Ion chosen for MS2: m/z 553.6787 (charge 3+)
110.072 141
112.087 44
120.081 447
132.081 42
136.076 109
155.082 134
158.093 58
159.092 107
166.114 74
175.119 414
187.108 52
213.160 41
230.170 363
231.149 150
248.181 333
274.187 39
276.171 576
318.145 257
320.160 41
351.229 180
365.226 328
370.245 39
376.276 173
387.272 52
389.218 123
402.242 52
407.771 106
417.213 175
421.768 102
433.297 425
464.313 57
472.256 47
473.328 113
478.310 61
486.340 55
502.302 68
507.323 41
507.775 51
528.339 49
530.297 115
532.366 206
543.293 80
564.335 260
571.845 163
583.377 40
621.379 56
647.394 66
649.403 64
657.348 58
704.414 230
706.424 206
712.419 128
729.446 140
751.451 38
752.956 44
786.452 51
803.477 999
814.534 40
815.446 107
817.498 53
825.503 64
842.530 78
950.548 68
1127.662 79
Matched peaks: 376.28 = y_1 | 433.30 = y_2 | 532.37 = y_3 | 647.39 = y_4 | 704.41 = y_5 | 817.50 = y_6 | 729.45 = b_4 | 365.23 = b_4²⁺ | 842.53 = b_5 | 421.77 = b_5²⁺ | 478.31 = b_6²⁺ | 1127.66 = b_8 | 564.34 = b_8²⁺ | 583.38 = b_3-NH3 | 712.42 = b_4-NH3 | 825.50 = b_5-NH3 | 814.53 = a_5 | 112.09 = imm. R-NH3 | 230.17 = whole tag
Candidate sequences:
* [TMT6plex]-RLTELLGDVGK[TMT6plex]	firm, 99%
Mods: a TMT 6/10/11-plex tag on the N-terminus and a TMT 6/10/11-plex tag on K11 | Chemical formula: C68[13C]8H133N17[15N]2O21 | Matched intensity: 31% | Backbone bonds with an ion: 7 of 10 | Order not shown by the fragments: R1-E4

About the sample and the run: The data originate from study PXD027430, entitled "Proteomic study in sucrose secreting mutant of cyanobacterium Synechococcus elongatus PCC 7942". Taxonomy: Synechococcus elongatus PCC 7942 = FACHB-805. Recorded for this sample: strain: PCC 7942. The peptides result from digestion with trypsin. Measured on Q Exactive HF.